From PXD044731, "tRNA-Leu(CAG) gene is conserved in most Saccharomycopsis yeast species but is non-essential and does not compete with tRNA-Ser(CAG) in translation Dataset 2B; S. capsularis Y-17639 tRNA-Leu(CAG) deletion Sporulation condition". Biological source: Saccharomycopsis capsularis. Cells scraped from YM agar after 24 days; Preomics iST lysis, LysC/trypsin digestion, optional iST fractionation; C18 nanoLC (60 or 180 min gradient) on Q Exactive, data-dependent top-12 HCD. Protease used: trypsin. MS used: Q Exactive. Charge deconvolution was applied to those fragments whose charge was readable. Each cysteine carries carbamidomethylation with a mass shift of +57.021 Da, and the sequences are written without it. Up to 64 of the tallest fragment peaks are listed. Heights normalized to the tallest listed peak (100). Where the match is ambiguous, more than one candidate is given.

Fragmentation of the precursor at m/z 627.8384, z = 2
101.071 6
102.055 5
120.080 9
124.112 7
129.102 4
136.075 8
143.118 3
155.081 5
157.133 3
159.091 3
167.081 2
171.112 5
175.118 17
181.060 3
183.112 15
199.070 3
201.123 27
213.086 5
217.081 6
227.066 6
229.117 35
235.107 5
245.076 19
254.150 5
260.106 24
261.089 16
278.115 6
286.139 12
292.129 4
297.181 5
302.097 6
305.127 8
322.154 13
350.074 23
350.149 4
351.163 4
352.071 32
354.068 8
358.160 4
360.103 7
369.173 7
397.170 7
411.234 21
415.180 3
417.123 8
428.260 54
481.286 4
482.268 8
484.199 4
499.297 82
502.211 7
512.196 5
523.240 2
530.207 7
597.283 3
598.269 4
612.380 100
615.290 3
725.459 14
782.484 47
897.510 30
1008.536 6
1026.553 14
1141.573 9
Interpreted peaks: 102.055: immonium E, 143.118: int(GL-CO), 155.081: int(PG), 171.112: int(GL), 175.118: y1, 201.123: a2, 217.081: int(DE-CO), 227.066: int(DE-H2O), 229.117: b2, 245.076: int(DE), 254.150: int(PGV), 286.139: int(DGL), 302.097: int(EDG), 358.160: b3, 360.103: int(DED), 411.234: y4-NH3, 415.180: int(EDGL), 417.123: int(DEDG), 428.260: y4, 482.268: y5-NH3, 499.297: y5, 502.211: a5, 512.196: b5-H2O, 530.207: b5, 612.380: y6, 725.459: y7, 782.484: y8, 897.510: y9, 1008.536: y10-H2O, 1026.553: y10, 1141.573: y11
Best match: LDEDGLIAPGVR
Confidence: 99%
Modified residues: none
Calculated mass: 1253.6616 Da
Cleavages seen: 9 of 11
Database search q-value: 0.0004
Order not shown by the fragments: P9-V11